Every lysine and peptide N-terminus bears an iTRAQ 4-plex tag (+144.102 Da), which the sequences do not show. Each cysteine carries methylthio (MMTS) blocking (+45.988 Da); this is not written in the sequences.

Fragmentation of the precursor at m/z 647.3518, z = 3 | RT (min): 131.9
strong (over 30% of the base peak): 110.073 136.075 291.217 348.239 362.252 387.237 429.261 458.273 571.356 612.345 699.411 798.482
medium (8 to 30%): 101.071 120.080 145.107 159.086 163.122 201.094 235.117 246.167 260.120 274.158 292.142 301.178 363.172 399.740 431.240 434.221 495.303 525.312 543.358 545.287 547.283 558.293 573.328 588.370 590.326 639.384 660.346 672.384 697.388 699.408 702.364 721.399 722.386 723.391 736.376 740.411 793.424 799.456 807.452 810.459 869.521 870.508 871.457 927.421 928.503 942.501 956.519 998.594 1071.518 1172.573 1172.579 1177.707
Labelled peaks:
y1 291.217
y2 362.252
y3 525.312
y4 612.345
y5 740.411
y6 871.457
y7 942.501
y8 1071.518
b2 387.237
b3 458.273
b4 571.356
b5 699.411
b6 798.482
b7 869.521
y5-H2O 722.386
y5-NH3 723.391
imm Q 101.071
imm Y 136.075
Matches: {"ELAIQVAEAMQSYAK": "99%"}
Modified residues: only the fixed ones
Molecular formula: C80[13C]6H142N20[15N]2O26S
Calculated monoisotopic mass: 1939.0328 Da
Precursor error: +0.4 ppm
Explained intensity: 49%
Bond coverage: 13 of 14
Protein match: ATP-dependent RNA helicase DeaD (deaD, A0A2W1K6B6)

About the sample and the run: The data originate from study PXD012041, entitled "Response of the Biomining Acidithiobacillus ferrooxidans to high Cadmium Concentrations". Sampled organism(s): Acidithiobacillus ferrooxidans ATCC 53993. Recorded for this sample: strain: ATCC 53993; material: cells; itraq mix: control (114), adapted to 100 mM CdSO4 (115), 60 min shock in 75 mM CdSO4 (116). The digesting enzyme was trypsin. Spectra from TripleTOF 5600.